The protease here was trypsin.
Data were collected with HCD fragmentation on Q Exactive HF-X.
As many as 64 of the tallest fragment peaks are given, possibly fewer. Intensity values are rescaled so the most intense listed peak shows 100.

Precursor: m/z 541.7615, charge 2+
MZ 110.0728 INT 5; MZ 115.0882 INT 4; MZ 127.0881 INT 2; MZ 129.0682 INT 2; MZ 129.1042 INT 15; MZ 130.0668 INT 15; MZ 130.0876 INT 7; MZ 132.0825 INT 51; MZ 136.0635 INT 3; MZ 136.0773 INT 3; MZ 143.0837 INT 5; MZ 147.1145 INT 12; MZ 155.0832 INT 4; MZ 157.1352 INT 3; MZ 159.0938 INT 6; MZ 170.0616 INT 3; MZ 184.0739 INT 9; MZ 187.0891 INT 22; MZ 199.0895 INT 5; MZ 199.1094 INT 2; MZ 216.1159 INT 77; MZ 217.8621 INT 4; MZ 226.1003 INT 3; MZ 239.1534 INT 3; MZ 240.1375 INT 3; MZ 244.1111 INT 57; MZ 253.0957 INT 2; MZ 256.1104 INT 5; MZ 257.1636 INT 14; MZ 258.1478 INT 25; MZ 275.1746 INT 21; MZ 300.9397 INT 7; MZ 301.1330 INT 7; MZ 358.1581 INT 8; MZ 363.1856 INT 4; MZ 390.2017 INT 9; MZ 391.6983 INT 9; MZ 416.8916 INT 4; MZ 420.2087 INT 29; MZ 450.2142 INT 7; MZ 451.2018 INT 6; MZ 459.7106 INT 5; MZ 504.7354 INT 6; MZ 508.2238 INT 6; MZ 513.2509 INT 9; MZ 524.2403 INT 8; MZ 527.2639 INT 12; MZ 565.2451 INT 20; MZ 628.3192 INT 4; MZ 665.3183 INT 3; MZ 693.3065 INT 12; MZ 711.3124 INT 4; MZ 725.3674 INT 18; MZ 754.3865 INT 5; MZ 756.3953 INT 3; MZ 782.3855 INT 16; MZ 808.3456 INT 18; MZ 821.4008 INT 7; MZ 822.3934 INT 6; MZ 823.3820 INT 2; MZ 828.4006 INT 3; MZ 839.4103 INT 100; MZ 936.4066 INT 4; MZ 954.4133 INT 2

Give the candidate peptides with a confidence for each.
GWGGPTHDQK, probability 99%

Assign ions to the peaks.
y1	147.11
y2	275.17
y3	390.20
y4	527.26
y6	725.37
y6²⁺	363.19
y7	782.39
y7²⁺	391.70
y8	839.41
y8²⁺	420.21
y9²⁺	513.25
b2	244.11
b3	301.13
b4	358.16
b8	808.35
b9	936.41
y1-H2O	129.10
y1-NH3	130.09
y2-H2O	257.16
y2-NH3	258.15
y8-H2O	821.40
y9-NH3²⁺	504.74
b2-H2O	226.10
a2	216.12
internal GP-CO	127.09
internal GP	155.08
internal PT	199.11
internal HD	253.10
internal PTHD	451.20
imm H	110.07
imm W	159.09

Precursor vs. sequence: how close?
By calculation the m/z is 541.7543, which means an error of +13.2 ppm.

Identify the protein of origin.
Phosphoketolase family protein (KII88_08430, A0AB35G1H8, Leuconostoc gelidum), residues 295 to 304 (not unique: other genes encoding it, 1).

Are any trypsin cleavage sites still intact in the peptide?
It has none.